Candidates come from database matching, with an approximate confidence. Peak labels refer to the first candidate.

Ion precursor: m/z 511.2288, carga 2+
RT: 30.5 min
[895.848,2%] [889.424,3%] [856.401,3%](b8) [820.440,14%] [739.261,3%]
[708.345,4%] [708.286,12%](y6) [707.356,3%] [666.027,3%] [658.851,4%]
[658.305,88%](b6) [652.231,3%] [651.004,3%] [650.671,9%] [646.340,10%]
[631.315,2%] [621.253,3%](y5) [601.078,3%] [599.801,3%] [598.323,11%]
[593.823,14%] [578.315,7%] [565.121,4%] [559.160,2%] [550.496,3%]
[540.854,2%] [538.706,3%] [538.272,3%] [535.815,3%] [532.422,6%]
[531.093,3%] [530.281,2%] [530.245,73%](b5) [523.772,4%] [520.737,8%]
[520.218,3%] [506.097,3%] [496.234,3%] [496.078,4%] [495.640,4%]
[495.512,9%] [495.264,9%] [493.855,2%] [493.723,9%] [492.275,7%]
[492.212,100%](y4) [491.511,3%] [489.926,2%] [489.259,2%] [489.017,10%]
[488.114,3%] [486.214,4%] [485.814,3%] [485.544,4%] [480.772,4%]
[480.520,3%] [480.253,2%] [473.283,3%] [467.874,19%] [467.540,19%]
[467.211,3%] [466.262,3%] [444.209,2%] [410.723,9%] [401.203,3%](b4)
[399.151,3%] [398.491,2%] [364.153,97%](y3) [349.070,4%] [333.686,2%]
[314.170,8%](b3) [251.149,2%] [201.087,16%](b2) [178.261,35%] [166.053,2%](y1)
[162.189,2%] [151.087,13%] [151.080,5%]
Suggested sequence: AEISEQPTM[+15.9949] 0.99
PTMs: oxidation on M9
Chemical formula: C41H68N10O18S
Calculated monoisotopic mass: 1020.4434 Da
Precursor error: -0.3 ppm
Cleavages seen: 6 of 8
From protein: Ras-associated and pleckstrin homology domains-containing protein 1 (RAPH1, Q70E73)
Location: 1136-1144
Neutral mass: 1020.443 Da

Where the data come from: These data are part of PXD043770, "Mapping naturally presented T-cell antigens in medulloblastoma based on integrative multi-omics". The origin of the sample is Homo sapiens. Recorded for this sample: material: brain tumor tissue; clinical group: medulloblastoma; extract: HLA class I immunoprecipitation (W6/32). Sample preparation did not include digestion with a protease. Data were collected with CID fragmentation on Orbitrap Fusion Lumos.